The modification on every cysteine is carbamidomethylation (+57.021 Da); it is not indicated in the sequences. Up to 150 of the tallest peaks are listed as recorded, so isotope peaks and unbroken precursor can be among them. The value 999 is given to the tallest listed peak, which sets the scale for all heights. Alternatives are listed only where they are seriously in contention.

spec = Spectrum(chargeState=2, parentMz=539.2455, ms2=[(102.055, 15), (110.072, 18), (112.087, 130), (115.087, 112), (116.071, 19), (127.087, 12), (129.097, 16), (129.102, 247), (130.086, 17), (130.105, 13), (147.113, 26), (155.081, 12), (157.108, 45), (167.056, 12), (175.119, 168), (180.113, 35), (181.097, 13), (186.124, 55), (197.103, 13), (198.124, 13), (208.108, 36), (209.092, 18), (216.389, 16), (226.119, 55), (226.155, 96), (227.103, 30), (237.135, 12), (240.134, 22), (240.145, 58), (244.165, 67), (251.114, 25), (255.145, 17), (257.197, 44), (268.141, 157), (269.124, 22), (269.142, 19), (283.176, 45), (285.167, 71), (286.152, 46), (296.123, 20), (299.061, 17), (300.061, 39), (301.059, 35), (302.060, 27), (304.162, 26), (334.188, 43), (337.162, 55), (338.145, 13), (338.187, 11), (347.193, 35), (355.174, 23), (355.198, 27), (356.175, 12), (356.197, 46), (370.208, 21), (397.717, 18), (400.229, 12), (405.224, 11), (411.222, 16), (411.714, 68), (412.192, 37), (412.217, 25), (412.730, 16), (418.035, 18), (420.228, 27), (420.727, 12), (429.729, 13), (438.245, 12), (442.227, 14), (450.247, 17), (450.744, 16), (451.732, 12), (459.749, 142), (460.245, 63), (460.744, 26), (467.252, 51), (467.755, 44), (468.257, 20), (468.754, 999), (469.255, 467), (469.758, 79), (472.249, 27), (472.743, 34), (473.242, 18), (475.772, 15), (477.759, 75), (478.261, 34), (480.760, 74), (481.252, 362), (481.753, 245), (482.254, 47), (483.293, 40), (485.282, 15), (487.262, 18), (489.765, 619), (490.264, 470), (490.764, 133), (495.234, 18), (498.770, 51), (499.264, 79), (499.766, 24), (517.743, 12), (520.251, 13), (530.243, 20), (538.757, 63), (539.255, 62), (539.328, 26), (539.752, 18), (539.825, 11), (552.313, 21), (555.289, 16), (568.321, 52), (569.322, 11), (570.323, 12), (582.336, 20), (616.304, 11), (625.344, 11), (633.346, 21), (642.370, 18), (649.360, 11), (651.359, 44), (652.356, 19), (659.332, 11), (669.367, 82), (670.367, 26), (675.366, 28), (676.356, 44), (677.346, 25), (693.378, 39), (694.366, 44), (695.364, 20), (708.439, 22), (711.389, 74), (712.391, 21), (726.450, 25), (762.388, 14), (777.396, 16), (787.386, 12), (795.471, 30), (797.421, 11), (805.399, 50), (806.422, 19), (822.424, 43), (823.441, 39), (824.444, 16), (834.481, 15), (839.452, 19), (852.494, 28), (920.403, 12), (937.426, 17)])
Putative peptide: no peptide assigned
Neutral mass: 1076.476 Da

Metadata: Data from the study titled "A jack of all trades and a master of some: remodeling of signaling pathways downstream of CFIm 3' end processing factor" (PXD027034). The sample was taken from Homo sapiens. Recorded for this sample: material: cultured cells (cell line). The mass spectrometer was Q Exactive HF.